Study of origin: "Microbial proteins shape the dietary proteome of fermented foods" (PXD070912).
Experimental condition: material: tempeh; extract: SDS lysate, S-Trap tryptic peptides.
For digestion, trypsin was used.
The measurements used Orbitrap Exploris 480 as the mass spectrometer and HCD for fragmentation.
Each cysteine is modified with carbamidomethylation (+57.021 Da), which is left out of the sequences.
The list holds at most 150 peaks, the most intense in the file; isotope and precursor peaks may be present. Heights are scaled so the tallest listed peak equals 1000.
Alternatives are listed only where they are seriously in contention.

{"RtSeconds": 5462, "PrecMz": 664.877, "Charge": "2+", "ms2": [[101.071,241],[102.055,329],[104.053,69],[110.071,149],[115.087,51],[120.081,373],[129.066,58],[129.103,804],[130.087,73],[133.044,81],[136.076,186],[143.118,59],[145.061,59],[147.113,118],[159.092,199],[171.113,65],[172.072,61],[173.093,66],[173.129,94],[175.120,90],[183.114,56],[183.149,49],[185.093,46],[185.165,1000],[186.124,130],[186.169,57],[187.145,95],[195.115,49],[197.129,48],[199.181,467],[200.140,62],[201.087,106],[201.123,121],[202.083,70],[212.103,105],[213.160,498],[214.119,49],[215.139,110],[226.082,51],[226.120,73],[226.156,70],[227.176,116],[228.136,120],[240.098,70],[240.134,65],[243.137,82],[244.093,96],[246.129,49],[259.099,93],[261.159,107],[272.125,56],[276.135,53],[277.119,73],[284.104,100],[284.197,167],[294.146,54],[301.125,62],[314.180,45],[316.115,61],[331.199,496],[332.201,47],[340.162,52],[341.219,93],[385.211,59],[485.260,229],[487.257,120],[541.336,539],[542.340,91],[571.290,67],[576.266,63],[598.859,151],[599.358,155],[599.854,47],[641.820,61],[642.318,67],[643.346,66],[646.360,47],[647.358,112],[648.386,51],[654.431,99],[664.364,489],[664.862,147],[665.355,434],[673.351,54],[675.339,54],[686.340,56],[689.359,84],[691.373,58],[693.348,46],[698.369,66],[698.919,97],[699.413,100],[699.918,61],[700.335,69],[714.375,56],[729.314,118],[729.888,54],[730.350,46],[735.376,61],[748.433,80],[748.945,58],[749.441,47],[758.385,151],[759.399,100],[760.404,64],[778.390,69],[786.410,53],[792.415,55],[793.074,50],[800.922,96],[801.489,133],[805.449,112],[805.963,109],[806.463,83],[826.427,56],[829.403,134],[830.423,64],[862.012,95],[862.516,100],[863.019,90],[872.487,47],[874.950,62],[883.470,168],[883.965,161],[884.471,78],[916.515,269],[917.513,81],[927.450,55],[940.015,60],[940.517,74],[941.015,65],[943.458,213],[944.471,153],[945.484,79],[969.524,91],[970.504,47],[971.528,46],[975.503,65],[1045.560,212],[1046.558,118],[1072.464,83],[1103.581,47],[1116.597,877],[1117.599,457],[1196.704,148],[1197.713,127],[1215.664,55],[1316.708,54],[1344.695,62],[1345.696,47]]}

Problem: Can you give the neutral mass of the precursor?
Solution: Multiplying (m/z − 1.00728) by 2 gives a neutral mass of 1327.739 Da.

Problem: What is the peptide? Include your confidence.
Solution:
1. LVAEDFLPLPSK: 99%

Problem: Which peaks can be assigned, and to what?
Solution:
a2 185.165
y10 1116.597
y1-18 129.103
y5 541.336
b2 213.160
y3 331.199
y10 iso1 1117.599
imm. F 120.081
imm. E 102.055
y8 916.515
y9 1045.560
b3 284.197
y7 801.489
y1 147.113
y9 iso1 1046.558
y5 iso1 542.340
y8 iso1 917.513
y1-17 130.087
internal AED 316.115
a2 iso1 186.169
y11 1215.664
b6 675.339
y3 iso1 332.201

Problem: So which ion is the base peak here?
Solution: m/z 185.165 corresponds to a2, i.e. the first 2 residues (LV), charge 1+, minus CO.

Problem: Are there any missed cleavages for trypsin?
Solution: Missed cleavages: none.